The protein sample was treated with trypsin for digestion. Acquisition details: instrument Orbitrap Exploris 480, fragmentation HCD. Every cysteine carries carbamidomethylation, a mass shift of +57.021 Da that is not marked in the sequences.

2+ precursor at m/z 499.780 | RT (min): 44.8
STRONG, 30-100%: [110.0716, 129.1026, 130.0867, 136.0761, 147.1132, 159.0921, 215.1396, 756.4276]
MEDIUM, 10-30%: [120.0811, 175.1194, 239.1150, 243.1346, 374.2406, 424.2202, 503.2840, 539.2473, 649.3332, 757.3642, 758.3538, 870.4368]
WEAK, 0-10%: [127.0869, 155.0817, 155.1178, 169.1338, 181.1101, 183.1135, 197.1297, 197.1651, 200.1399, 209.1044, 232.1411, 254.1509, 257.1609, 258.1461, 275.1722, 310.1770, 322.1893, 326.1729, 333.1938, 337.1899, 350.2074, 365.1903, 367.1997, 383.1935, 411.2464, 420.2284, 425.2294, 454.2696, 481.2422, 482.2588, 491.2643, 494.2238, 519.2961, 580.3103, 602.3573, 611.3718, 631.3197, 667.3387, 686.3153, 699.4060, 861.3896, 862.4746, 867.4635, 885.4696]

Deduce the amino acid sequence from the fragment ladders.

From precursor m/z 499.780 and charge 2+, the neutral mass comes to 997.545 Da.

Here is the y series, read from the C-terminus and starting from water plus a proton (19.018):
y1 147.1132: +128.0954 = K
y2 275.1722: +128.0590 = Q
y3 374.2406: +99.0684 = V
y4 503.2840: +129.0434 = E
y5 602.3573: +99.0733 = V
y6 699.4060: +97.0487 = P
y7 756.4276: +57.0216 = G
y8 885.4696: +129.0420 = E
Taking the last y ion from MH+ leaves 113.08 = L/I

The matched sequence, LEGPVEVQK, has a theoretical mass of 997.544 Da. The masses do not tell L from I, so that choice is not read from the ladders.

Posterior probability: 99%
What each peak is: [(129.1026, "y1-18"), (130.0867, "y1-17"), (147.1132, "y1"), (215.1396, "a2"), (243.1346, "b2"), (254.1509, "int GPV"), (257.1609, "y2-18"), (258.1461, "y2-17"), (275.1722, "y2"), (326.1729, "int PVE"), (350.2074, "y6^2+"), (374.2406, "y3"), (383.1935, "int EGPV"), (491.2643, "precursor-17^2+"), (503.2840, "y4"), (602.3573, "y5"), (699.4060, "y6"), (756.4276, "y7"), (867.4635, "y8-18"), (885.4696, "y8")]